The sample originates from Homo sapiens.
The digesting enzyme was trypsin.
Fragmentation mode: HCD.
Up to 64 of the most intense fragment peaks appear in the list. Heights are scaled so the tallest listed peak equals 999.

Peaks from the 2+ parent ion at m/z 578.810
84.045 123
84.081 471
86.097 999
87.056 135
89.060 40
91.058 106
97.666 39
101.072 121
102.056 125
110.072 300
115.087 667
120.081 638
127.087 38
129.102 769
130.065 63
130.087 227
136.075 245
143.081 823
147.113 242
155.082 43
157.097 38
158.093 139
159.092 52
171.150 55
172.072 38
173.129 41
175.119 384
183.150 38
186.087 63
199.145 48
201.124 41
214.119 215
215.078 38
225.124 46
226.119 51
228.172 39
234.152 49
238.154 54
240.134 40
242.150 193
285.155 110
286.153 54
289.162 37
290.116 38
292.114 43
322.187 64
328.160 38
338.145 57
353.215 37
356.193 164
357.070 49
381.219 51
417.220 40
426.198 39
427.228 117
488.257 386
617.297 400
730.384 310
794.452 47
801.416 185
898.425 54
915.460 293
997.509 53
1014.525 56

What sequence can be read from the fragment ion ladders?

The precursor at m/z 578.810 with charge 2+ has a neutral mass of 1155.605 Da.

Reading the y ions from the C-terminus, with water plus a proton (19.018) as the start:
y1 175.119: +156.101 = R
y2 289.162: +114.043 = N
y3 417.220: +128.058 = Q
y4 488.257: +71.037 = A
y5 617.297: +129.040 = E
y6 730.384: +113.087 = L/I
y7 801.416: +71.032 = A
y8 915.460: +114.044 = N
y9 1014.525: +99.065 = V
Remainder from the last y ion to MH+: 142.09 = a gap consistent with A + A

Reading from the N-terminal end, the b series starts at a proton (1.007):
b 143.081: +142.074 = a gap consistent with A + A
b 242.150: +99.069 = V
b 356.193: +114.043 = N
b 427.228: +71.035 = A

From these steps alone: <142.074>VNALEAQNR. Mass does not tell L from I, so L stands for either.

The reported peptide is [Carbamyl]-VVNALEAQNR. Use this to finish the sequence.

142.074 Da is [Carbamyl]-V, whose residues add up to 142.074.
Its calculated mass is 1155.600 Da, and the precursor gives 1155.605.

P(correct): 0.99
Fragment annotation: [(84.045, "imm. E-H2O"), (86.097, "imm. L/I"), (87.056, "imm. N"), (101.072, "imm. Q"), (102.056, "imm. E"), (115.087, "a1+"), (143.081, "b1+"), (158.093, "y1-NH3+"), (175.119, "y1+"), (186.087, "int NA"), (214.119, "int VN"), (242.150, "b2+"), (285.155, "int VNA"), (289.162, "y2+"), (356.193, "b3+"), (417.220, "y3+"), (427.228, "b4+"), (488.257, "y4+"), (617.297, "y5+"), (730.384, "y6+"), (801.416, "y7+"), (898.425, "y8-NH3+"), (915.460, "y8+"), (997.509, "y9-NH3+"), (1014.525, "y9+")]